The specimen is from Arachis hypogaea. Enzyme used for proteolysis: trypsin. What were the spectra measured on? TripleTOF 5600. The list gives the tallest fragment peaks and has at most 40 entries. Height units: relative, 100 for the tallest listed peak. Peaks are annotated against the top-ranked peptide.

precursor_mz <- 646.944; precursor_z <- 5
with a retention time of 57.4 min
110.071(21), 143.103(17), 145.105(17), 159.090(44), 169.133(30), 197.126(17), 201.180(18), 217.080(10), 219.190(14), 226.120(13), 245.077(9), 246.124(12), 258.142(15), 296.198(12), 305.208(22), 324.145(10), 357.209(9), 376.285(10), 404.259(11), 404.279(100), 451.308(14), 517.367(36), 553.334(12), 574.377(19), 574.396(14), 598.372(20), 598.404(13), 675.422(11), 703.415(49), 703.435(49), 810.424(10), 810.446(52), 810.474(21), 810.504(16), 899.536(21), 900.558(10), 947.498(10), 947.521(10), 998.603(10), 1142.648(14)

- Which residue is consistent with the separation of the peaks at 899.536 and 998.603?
  The match is valine (V): gap 99.067, residue mass 99.068.

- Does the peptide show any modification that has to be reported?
  Yes, the following: an iTRAQ 8-plex tag on the N-terminus and an iTRAQ 8-plex tag on K23.

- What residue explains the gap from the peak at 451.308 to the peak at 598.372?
  Peak-to-peak difference 147.064; matches phenylalanine (F), residue mass 147.068.

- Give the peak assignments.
  * 110.071 = imm H
* 159.090 = imm W
* 169.133 = internal PV-CO
* 197.126 = internal PV
* 217.080 = internal ES
* 245.077 = internal DE
* 258.142 = internal SGL
* 296.198 = internal PVV
* 305.208 = tag ion
* 324.145 = internal WH
* 357.209 = y3++
* 376.285 = a1+
* 404.279 = b1+
* 451.308 = y1+
* 517.367 = b2+
* 553.334 = internal PVVSGL
* 574.396 = b3+
* 598.372 = y2+
* 675.422 = a4+
* 703.435 = b4+
* 810.474 = y4+
* 899.536 = b6+
* 947.521 = y5+
* 998.603 = b7+
* 1142.648 = b9+

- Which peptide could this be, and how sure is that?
  [iTRAQ8plex]-VIGEPVVSGLVLDESWLWHPDFK[iTRAQ8plex]
ID confidence: confident